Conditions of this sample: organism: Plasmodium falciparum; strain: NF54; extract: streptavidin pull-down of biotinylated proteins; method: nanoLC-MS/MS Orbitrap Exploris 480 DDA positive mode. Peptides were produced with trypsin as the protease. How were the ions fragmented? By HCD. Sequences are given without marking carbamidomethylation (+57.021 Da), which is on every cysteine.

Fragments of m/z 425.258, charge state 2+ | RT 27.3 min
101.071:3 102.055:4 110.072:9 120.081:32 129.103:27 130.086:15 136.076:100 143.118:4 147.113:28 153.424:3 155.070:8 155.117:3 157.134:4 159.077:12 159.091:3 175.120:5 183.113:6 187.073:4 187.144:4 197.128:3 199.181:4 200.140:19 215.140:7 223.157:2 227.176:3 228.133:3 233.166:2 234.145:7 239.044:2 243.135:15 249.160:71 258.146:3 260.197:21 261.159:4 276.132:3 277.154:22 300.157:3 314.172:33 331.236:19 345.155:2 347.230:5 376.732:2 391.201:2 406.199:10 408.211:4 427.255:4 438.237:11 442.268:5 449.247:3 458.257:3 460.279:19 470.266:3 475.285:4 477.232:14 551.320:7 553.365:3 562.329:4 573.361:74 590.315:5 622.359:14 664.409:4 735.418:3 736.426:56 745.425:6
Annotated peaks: {"y1 +K": 147.113, "y2 +L": 260.197, "y3 +A": 331.236, "y4 +E": 460.279, "y5 +I": 573.361, "y6 +Y": 736.426, "b2 +IY": 277.154, "b5 +IEA": 590.315, "y1-H2O": 129.103, "y1-NH3": 130.086, "y4-H2O": 442.268, "a2": 249.160, "a5": 562.329, "internal-IE-CO": 215.140, "internal-IE": 243.135, "internal-IEA": 314.172, "internal-YIE": 406.199, "internal-IEAL": 427.255, "internal-YIEA": 477.232, "immonium E": 102.055, "immonium Y": 136.076}
Top hit: IYIEALK, confident
Modified residues: none
Intensity explained: 71%
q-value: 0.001
Order not shown by the fragments: none
Probable co-eluting peptide: DALIGFSK [z=2] - b2 187.073, y2 234.145, b3 300.157, y4 438.237, y5 551.320, y6 664.409